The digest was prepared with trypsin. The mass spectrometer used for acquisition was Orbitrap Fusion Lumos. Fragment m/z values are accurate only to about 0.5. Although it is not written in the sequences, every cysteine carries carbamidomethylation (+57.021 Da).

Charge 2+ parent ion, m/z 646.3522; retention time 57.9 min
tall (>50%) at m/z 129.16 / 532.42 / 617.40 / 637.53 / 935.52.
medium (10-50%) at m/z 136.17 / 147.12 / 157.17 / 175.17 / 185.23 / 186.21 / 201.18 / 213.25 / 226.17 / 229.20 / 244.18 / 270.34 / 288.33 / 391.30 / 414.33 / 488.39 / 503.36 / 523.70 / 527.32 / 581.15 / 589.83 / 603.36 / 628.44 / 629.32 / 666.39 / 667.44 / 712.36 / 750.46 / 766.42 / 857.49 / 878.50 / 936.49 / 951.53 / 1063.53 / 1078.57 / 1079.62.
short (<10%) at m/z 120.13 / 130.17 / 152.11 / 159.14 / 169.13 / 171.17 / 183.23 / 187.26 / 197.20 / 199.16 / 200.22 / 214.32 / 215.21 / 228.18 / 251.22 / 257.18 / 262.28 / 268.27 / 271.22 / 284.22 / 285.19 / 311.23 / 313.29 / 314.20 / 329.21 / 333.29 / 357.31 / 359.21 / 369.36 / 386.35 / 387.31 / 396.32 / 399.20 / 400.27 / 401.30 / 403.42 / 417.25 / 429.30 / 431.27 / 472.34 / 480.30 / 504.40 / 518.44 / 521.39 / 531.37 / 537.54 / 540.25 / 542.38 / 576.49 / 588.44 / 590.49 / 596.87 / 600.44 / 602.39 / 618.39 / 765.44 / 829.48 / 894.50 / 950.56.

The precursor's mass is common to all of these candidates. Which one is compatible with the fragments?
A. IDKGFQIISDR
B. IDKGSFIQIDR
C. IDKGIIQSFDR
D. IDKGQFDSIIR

Answer: D (IDKGQFDSIIR). b and y ions matched: 11 for A, 13 for B, 11 for C and 16 for D.

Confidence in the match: 0.99
Peaks accounted for: 120.13 -> immonium F | 157.17 -> y1-H2O | 175.17 -> y1 | 201.18 -> a2 | 229.20 -> b2 | 288.33 -> y2 | 329.21 -> a3 | 357.31 -> b3 | 386.35 -> a4 | 396.32 -> b4-H2O | 401.30 -> y3 | 414.33 -> b4 | 488.39 -> y4 | 532.42 -> y9^2 | 542.38 -> b5 | 589.83 -> y10^2 | 603.36 -> y5 | 637.53 -> prec-H2O^2 | 750.46 -> y6 | 878.50 -> y7 | 935.52 -> y8 | 936.49 -> y8 M+1 | 1063.53 -> y9